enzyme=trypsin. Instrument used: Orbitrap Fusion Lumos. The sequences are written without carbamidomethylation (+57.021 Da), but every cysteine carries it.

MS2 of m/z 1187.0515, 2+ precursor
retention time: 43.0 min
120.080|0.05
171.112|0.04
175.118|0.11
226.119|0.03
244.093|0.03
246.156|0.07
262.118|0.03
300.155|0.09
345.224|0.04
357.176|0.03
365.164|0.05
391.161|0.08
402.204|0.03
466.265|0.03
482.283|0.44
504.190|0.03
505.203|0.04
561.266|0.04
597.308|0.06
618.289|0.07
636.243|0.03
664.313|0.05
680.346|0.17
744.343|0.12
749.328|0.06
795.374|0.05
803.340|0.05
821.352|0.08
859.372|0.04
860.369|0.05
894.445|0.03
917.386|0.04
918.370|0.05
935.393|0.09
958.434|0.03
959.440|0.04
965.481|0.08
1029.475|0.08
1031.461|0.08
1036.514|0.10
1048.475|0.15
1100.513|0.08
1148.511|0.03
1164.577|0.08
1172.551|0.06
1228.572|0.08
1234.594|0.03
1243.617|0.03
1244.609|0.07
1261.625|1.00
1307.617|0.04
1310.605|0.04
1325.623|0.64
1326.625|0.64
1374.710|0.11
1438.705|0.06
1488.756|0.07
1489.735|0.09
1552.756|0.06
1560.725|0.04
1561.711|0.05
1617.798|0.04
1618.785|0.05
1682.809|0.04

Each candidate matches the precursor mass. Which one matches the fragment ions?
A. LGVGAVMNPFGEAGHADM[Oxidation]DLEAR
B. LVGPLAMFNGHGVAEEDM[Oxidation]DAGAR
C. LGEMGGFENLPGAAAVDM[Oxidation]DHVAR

Choice C (LGEMGGFENLPGAAAVDM[Oxidation]DHVAR).

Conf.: 0.99
Peak annotations: imm. F at 120.080; b(2)+ at 171.112; y(1)+ at 175.118; internal-PGA at 226.119; internal-EN at 244.093; y(2)+ at 246.156; internal-GGF at 262.118; b(3)+ at 300.155; y(3)+ at 345.224; internal-ENL at 357.176; internal-FEN at 391.161; y(4)+ at 482.283; y(5)+ at 597.308; y(6)-CH4SO+ at 680.346; y(6)+ at 744.343; y(7)-CH4SO+ at 795.374; b(8)-H2O+ at 803.340; b(8)+ at 821.352; y(7)+ at 859.372; y(8)-CH4SO+ at 894.445; b(9)-H2O+ at 917.386; b(9)-NH3+ at 918.370; b(9)+ at 935.393; y(8)+ at 958.434; y(9)-CH4SO+ at 965.481; y(9)+ at 1029.475; y(10)-CH4SO+ at 1036.514; b(10)+ at 1048.475; y(10)+ at 1100.513; y(12)-CH4SO+ at 1164.577; y(12)+ at 1228.572; y(13)-CH4SO+ at 1261.625; y(13)-H2O+ at 1307.617; y(13)+ at 1325.623; y(13)+ isotope at 1326.625; y(14)-CH4SO+ at 1374.710; y(14)+ at 1438.705; y(15)-CH4SO+ at 1488.756; y(15)+ at 1552.756; y(16)-CH4SO+ at 1617.798